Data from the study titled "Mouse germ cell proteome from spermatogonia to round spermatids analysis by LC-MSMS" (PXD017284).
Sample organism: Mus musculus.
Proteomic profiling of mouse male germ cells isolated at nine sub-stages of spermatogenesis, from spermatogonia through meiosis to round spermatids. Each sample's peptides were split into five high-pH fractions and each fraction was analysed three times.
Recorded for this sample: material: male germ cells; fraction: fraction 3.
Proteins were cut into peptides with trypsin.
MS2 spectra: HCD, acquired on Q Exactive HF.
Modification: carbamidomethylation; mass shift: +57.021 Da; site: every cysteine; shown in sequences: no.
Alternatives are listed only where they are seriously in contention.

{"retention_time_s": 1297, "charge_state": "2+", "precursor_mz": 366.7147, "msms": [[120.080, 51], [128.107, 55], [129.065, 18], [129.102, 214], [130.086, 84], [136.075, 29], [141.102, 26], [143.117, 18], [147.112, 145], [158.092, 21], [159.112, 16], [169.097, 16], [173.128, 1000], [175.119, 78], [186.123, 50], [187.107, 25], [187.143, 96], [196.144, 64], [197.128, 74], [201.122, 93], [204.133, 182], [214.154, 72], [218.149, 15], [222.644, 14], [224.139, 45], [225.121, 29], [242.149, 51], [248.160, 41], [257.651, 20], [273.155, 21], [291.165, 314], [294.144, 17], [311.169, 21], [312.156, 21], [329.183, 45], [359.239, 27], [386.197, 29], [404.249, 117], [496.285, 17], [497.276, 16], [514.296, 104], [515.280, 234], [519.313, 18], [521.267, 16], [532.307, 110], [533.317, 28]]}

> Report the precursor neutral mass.
Subtract 1.00728 from the m/z and multiply the result by 2: 731.415 Da.

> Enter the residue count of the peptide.
Number of residues: 7.

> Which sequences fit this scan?
1) SLQLSGK - 99%

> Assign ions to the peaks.
* 129.102 = y1-H2O
* 130.086 = y1-NH3
* 147.112 = y1
* 173.128 = a2
* 186.123 = y2-H2O
* 187.107 = y2-NH3
* 201.122 = b2
* 204.133 = y2
* 214.154 = int(LQ-CO)
* 242.149 = int(LQ)
* 257.651 = y5-H2O++
* 273.155 = y3-H2O
* 291.165 = y3
* 311.169 = b3-H2O
* 312.156 = b3-NH3
* 329.183 = b3
* 404.249 = y4
* 514.296 = y5-H2O
* 515.280 = y5-NH3
* 532.307 = y5

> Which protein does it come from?
BOS complex subunit NOMO1 (Nomo1, Q6GQT9), residues 525 to 531.

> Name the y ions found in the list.
y1, y2, y3, y4 and y5.

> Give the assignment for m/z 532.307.
m/z 532.307 = y5; the last 5 residues (QLSGK), charge 1+.

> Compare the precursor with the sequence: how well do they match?
Theory gives m/z 366.7162; the error is then -4.0 ppm.